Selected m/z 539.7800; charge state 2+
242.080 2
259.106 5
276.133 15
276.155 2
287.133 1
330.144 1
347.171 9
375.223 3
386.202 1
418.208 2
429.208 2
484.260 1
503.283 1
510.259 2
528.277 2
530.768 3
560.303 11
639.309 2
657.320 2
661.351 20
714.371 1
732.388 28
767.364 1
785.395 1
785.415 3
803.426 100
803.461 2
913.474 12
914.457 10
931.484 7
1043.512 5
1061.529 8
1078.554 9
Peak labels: 276.155 [y(2)], 375.223 [y(3)], 503.283 [y(4)], 560.303 [y(5)], 661.351 [y(6)], 732.388 [y(7)], 803.426 [y(8)], 931.484 [y(9)], 276.133 [b(2)], 347.171 [b(3)], 418.208 [b(4)], 714.371 [y(7)-H2O], 785.415 [y(8)-H2O], 913.474 [y(9)-H2O], 914.457 [y(9)-NH3], 259.106 [b(2)-NH3], 330.144 [b(3)-NH3], 785.395 [b(8)-H2O], 1078.554 [precursor], 287.133 [internal TGQ], 386.202 [internal TGQV]
Peptide matches: {"FQAATGQVEK": "99%"}
Precursor mass error: -0.0 ppm
Bond coverage: 8 of 9
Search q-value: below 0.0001
Neutral mass: 1077.545 Da

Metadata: Origin (species): Caulobacter vibrioides NA1000. Sample details: strain: NA1000; medium: PYE. Cleaved with trypsin. Recorded on timsTOF Pro.